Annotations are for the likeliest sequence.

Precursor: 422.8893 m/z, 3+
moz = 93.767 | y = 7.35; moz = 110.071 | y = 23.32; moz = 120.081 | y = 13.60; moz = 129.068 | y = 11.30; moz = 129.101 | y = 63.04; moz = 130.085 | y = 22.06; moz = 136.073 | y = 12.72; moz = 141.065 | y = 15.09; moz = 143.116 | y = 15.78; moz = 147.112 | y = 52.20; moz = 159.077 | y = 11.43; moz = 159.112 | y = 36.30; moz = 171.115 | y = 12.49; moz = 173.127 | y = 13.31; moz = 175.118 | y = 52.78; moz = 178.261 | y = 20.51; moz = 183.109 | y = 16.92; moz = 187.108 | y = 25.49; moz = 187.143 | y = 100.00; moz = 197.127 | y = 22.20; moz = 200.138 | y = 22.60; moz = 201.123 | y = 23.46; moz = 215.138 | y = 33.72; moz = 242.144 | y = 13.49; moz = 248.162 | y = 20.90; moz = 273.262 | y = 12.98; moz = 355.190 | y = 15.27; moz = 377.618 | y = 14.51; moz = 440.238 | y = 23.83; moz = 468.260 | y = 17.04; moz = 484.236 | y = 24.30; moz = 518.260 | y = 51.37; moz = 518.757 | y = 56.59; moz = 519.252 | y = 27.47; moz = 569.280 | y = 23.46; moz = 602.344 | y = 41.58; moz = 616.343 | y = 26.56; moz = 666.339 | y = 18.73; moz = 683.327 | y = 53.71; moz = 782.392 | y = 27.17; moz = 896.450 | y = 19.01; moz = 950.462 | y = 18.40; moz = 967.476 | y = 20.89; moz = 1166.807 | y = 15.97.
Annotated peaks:
ion	m/z
y5	683.327
y1	175.118
y6	782.392
y8(2+)	484.236
y3	440.238
b2	201.123
y4	569.280
H immonium	110.071
y8	967.476
y7	896.450
y8-17	950.462
b2-18	183.109
a2	173.127
Possible peptides: {"LSVANVNEHQR": "very high, 99%"}
Formula: C52H87N19O18
Theoretical neutral mass: 1265.6476 Da
Error: -1.2 ppm

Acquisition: Sample details: organism: Saccharomyces cerevisiae. Proteolytic enzyme: trypsin. The technique used to fragment the peptides was HCD.